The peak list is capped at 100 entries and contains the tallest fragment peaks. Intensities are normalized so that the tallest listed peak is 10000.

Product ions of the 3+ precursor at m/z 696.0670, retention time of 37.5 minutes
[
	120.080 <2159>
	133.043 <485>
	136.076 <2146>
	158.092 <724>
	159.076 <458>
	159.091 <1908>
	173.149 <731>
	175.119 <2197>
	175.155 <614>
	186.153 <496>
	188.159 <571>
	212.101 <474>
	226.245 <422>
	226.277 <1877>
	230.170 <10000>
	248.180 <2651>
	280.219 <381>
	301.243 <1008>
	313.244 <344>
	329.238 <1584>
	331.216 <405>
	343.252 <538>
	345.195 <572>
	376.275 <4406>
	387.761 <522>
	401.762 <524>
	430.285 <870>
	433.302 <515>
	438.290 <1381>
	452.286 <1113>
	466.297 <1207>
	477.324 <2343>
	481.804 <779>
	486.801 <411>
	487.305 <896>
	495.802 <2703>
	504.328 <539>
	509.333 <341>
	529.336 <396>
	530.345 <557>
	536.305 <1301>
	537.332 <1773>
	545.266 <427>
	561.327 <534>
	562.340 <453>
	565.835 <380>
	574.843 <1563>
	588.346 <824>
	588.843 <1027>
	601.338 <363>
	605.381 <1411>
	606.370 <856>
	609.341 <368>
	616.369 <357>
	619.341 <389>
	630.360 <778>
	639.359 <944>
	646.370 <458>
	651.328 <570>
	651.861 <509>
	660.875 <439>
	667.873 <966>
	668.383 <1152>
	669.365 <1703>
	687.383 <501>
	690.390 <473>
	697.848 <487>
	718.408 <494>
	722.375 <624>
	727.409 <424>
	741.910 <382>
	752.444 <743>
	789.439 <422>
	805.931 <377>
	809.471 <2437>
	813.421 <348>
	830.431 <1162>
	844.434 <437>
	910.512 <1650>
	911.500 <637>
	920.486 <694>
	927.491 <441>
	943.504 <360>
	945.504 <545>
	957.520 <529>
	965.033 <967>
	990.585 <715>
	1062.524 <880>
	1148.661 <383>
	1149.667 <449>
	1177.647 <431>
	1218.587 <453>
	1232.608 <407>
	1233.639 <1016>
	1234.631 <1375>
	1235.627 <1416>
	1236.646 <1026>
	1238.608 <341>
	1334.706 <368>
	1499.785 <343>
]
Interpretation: (tmt)-K(tmt)AGSTSWTGFQTK(tmt) [99%]
Calculated mass: 2085.1827 Da; Precursor error: -1.7 ppm; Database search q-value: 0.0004; Residues the ladder does not order: A2-S4
Peaks accounted for: 230.170 = whole tag; 376.275 = y1; 495.802 = b6²⁺; 809.471 = y5; 477.324 = y2; 120.080 = imm. F; 159.091 = imm. W; 910.512 = y6; 605.381 = y3; 452.286 = b5²⁺; 588.843 = b7²⁺; 667.873 = b9²⁺; 639.359 = b8²⁺; 588.346 = y3-NH3; 630.360 = b8-H2O²⁺; 752.444 = y4; 990.585 = b6; 401.762 = b4²⁺; 690.390 = precursor-NH3³⁺; 486.801 = b6-H2O²⁺; 1499.785 = y12

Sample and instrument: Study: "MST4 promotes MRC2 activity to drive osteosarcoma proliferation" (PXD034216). The biological source of the sample is Homo sapiens. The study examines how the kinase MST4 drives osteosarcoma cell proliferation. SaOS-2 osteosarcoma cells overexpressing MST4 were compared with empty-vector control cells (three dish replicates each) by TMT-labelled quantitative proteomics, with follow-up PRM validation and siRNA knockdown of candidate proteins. Recorded for this sample: strain: SaOS-2; material: osteosarcoma cells; tmt mix: MST4 overexpression and empty vector control, three replicates each. Proteins were subjected to digestion with trypsin. Measured on Orbitrap Fusion (HCD).